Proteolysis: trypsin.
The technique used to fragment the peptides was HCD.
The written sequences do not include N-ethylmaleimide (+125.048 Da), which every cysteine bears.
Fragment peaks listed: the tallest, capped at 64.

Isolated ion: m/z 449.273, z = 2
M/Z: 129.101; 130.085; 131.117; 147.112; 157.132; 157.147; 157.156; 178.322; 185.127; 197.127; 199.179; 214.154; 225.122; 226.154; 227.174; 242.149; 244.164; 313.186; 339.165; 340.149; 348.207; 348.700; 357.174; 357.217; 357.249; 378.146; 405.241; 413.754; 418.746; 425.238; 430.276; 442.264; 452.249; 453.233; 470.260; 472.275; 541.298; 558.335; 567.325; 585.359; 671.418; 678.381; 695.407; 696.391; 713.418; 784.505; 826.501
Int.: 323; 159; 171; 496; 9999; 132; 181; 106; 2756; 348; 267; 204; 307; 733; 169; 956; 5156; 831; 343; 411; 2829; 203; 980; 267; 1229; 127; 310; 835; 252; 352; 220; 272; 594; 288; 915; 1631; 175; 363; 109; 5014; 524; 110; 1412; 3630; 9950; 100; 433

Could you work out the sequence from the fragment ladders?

The precursor has m/z 449.273 and charge 2+, which gives a neutral mass of 896.531 Da.

For the y series, read from the C-terminus and start from water plus a proton (19.018):
y1 147.112: +128.094 = K
y2 244.164: +97.052 = P
y3 357.249: +113.085 = L/I
y4 472.275: +115.026 = D
y5 585.359: +113.084 = L/I
y6 713.418: +128.059 = Q
y7 826.501: +113.083 = L/I
From the end of the y ladder to the whole peptide (MH+): 71.04 = A

Here is the b series, read from the N-terminus and starting from a proton (1.007):
b2 185.127: +184.120 = a gap consistent with A + L/I
b3 313.186: +128.059 = Q
b5 541.298: +228.112 = a gap consistent with D + L/I, or E + V, or M + P
Mass difference, last b ion to MH+ minus H2O: 338.23 = an unassigned stretch

It matches ALQLDLPK, which is 896.533 Da by calculation. Note that the steps do not separate L from I.

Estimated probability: 0.99
Fragment matches: 157.132 = a2+, 713.418 = y6+, 244.164 = y2+, 585.359 = y5+, 696.391 = y6-NH3+, 348.207 = y6-H2O++, 185.127 = b2+, 472.275 = y4+, 695.407 = y6-H2O+, 357.249 = y3+, 357.174 = int(QLD), 242.149 = int(LQ), 470.260 = int(LQLD), 413.754 = y7++, 313.186 = b3+, 226.154 = y2-H2O+, 147.112 = y1+, 826.501 = y7+, 129.101 = y1-H2O+, 405.241 = y7-NH3++, 357.217 = y6++, 214.154 = int(LQ-CO), 348.700 = y6-NH3++, 541.298 = b5+, 130.085 = y1-NH3+